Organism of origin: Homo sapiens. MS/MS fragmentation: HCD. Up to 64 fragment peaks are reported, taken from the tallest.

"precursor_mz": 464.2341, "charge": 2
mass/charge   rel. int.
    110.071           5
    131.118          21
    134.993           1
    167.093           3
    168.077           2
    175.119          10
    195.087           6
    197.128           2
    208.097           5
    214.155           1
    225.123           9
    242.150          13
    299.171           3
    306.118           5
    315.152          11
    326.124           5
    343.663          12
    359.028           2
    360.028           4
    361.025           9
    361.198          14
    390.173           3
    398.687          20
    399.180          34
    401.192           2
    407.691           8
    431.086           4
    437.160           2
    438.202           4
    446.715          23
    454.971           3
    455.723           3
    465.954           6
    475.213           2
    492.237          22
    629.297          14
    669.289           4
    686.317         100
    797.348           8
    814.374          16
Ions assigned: y1 175.119, y2 361.198, y3 492.237, y4 629.297, y4^2 315.152, y5 686.317, y5^2 343.663, y6 814.374, y6^2 407.691, b2 242.150, b3 299.171, y3-NH3 475.213, y5-NH3 669.289, y6-NH3 797.348, y6-NH3^2 399.180, b2-NH3 225.123, a2 214.155, prec-NH3^2 455.723, internal-GH-CO 167.093, internal-GH 195.087, H immonium 110.071
Proposed peptide: LQGHMWR
How sure: near certain, 99%
Other contenders: none found
Modified residues: none
Molecular formula: C41H62N14O9S
Calculated mass: 926.4545 Da
Precursor error: -0.9 ppm
Intensity explained: 71%
Protein match: Enolase-phosphatase E1 (ENOPH1, Q9UHY7)
Taxon: Homo sapiens
Stretches of unproven order: none